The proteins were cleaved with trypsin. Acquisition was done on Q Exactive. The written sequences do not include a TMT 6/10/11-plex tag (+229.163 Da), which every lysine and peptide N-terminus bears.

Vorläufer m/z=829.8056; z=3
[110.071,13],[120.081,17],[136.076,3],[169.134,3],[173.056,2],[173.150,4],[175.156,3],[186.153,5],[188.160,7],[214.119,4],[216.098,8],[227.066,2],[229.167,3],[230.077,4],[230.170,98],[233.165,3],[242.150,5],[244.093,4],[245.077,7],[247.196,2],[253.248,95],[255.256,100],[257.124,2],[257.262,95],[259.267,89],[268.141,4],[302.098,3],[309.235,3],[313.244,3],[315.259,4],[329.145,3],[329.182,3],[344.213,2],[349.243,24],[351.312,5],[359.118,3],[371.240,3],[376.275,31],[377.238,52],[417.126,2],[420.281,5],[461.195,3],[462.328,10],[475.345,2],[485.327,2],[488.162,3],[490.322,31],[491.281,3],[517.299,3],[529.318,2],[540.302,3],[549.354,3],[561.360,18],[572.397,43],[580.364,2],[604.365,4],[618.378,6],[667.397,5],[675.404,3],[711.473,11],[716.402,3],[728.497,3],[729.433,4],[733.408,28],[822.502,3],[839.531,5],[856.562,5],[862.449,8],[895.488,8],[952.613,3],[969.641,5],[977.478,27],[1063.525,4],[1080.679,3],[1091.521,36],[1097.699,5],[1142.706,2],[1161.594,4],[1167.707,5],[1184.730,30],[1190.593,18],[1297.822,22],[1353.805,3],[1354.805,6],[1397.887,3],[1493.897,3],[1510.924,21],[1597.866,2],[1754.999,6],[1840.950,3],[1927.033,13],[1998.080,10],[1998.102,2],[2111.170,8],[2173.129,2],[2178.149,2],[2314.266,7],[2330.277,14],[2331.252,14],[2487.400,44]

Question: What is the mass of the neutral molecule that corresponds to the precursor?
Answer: 2486.395 Da, found by subtracting 1.00728 from the m/z and multiplying the difference by 3.

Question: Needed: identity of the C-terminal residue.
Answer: That is lysine (K).

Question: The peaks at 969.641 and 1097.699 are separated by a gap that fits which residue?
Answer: A difference of 128.058 is observed; it matches glutamine (Q), residue mass 128.059.

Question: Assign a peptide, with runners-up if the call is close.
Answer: FLAGDEDNVISQIQRPVK 99%

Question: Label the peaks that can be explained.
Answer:
120.081: imm F
173.056: GD internal
214.119: NV internal
216.098: SQ internal
227.066: DE-H2O internal
230.077: DN internal
230.170: cleaved tag
242.150: QI internal
244.093: AGD internal
245.077: DE internal
302.098: GDE internal
329.145: DNV internal
329.182: ISQ internal
349.243: a1
359.118: EDN internal
376.275: y1
377.238: b1
417.126: GDED internal
462.328: a2
475.345: y2
485.327: y6^2+
490.322: b2
549.354: y7^2+
561.360: b3
572.397: y3
618.378: b4
711.473: y4-NH3
728.497: y4
733.408: b5
839.531: y5-NH3
856.562: y5
862.449: b6
952.613: y6-NH3
969.641: y6
977.478: b7
1063.525: a8
1080.679: y7-NH3
1091.521: b8
1097.699: y7
1167.707: y8-NH3
1184.730: y8
1190.593: b9
1297.822: y9
1493.897: y11-NH3
1510.924: y11
1754.999: y13
1927.033: y15
1998.080: y16
2111.170: y17
2487.400: parent

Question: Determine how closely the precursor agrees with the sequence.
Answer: The m/z calculates to 829.8039, so the error is +2.0 ppm.

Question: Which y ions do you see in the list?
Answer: y1, y2, y3, y4, y5, y6, y7, y8, y9, y11, y13, y15, y16 and y17.